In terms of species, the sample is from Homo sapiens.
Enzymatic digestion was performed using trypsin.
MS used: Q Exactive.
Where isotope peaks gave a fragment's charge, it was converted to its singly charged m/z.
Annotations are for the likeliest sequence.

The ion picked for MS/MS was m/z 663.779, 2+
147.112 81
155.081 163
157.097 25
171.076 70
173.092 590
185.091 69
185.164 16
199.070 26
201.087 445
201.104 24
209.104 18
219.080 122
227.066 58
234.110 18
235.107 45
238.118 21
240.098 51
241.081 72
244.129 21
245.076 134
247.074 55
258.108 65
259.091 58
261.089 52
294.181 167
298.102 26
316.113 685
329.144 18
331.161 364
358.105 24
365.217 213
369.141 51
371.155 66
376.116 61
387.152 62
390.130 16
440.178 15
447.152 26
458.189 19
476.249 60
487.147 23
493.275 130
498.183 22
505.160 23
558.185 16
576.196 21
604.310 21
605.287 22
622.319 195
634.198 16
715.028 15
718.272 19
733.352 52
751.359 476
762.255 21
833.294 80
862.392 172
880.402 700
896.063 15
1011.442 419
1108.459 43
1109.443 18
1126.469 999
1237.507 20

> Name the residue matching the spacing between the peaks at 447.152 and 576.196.
The separation is 129.044, consistent with glutamate (E) at residue mass 129.043.

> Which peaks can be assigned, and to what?
y9 at 1126.469 | y7 at 880.402 | b3 at 316.113 | a2 at 173.092 | y6 at 751.359 | b2 at 201.087 | y8 at 1011.442 | y3 at 365.217 | y5 at 622.319 | y7-H2O at 862.392 | y2 at 294.181 | internal ED at 245.076 | y4 at 493.275 | internal DM-CO at 219.080 | y1 at 147.112 | internal EE-H2O at 241.081 | internal EQ at 258.108 | internal EEQ at 387.152 | internal EDM at 376.116 | y4-NH3 at 476.249 | internal ED-H2O at 227.066 | internal EE at 259.091 | internal DM at 247.074 | y6-H2O at 733.352 | internal ME at 261.089 | internal EQ-H2O at 240.098 | internal EEQ-H2O at 369.141 | y9-H2O at 1108.459 | b4 at 447.152 | b3-H2O at 298.102 | internal EDM-H2O at 358.105 | internal EDME at 505.160 | y5-NH3 at 605.287 | b5 at 576.196 | y5-H2O at 604.310 | y10-H2O at 1237.507 | internal EEQA at 458.189 | internal EQA at 329.144 | y9-NH3 at 1109.443 | b5-H2O at 558.185 | internal MEE at 390.130

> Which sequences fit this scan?
- AEDMEEEQAFK (0.99)